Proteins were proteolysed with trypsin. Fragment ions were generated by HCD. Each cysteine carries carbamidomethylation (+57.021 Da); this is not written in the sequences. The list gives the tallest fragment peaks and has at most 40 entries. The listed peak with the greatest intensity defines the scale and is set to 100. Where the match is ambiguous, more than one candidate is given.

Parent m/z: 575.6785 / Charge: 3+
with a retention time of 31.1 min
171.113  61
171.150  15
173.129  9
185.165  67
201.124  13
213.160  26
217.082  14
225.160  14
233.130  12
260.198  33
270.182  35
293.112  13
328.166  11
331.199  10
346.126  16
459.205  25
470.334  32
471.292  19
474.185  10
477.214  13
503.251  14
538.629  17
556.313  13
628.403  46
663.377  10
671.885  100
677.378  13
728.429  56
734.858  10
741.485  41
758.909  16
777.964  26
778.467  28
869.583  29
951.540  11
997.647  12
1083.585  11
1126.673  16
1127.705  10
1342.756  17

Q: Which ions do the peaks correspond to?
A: y(2) 260.198, y(4) 470.334, y(6) 628.403, y(7) 741.485, y(8) 869.583, y(9) 997.647, y(10) 1126.673, y(12) 1342.756, y(12)^2 671.885, y(13)^2 728.429, y(14)^2 777.964, b(2) 171.113, b(3) 270.182, y(12)-NH3^2 663.377, internal-IS-CO 173.129, internal-IV-CO 185.165, internal-IS 201.124, internal-IV 213.160, internal-SE 217.082, internal-SEE 346.126, internal-SEEQ 474.185, y(14)^2+i 778.467

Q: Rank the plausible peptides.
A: {"GIVISEEQKLGTPLLK": 0.99}